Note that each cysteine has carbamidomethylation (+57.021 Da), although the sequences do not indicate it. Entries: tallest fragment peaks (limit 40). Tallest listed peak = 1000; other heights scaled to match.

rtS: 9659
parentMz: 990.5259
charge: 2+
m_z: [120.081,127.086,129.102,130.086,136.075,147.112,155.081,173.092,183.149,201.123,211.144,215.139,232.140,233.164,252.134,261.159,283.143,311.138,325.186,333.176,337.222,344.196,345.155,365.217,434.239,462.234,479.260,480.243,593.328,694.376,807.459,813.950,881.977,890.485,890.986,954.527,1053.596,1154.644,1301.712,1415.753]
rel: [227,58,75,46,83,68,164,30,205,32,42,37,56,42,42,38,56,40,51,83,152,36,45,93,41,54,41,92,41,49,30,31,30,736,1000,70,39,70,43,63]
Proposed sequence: EAPGPINFTVFLTLFGEK, near certain, 99%
Measured neutral mass: 1979.037 Da | Order not shown by the fragments: E1-A2, P3-I6, G16-E17
Annotation: imm(F) = 120.08, int. PG-CO = 127.09, y1-H2O = 129.10, y1-NH3 = 130.09, y1 = 147.11, int. PG = 155.08, a2 = 173.09, int. PI-CO = 183.15, int. TV = 201.12, int. PI = 211.14, int. LT = 215.14, int. FL-CO = 233.16, int. PGP = 252.13, int. FL = 261.16, int. PIN = 325.19, y3 = 333.18, int. PGPI = 365.22, y4-H2O = 462.23, int. PGPIN = 479.26, y4 = 480.24, y5 = 593.33, y6 = 694.38, y7 = 807.46, y16-NH3^2+ = 881.98, y16^2+ = 890.49, y16^2+ M+1 = 890.99, y8 = 954.53, y9 = 1053.60, y10 = 1154.64, y11 = 1301.71, y12 = 1415.75

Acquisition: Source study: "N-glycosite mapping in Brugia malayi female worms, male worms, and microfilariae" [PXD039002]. The sample derives from Brugia malayi. Experimental condition: material: microfilariae; time: microfilariae; treatment: PNGase F deglycosylation in 18O water; extract: total tryptic peptides (no enrichment). Enzyme used for proteolysis: trypsin. Peptides were fragmented with HCD and the spectra were recorded on Q Exactive.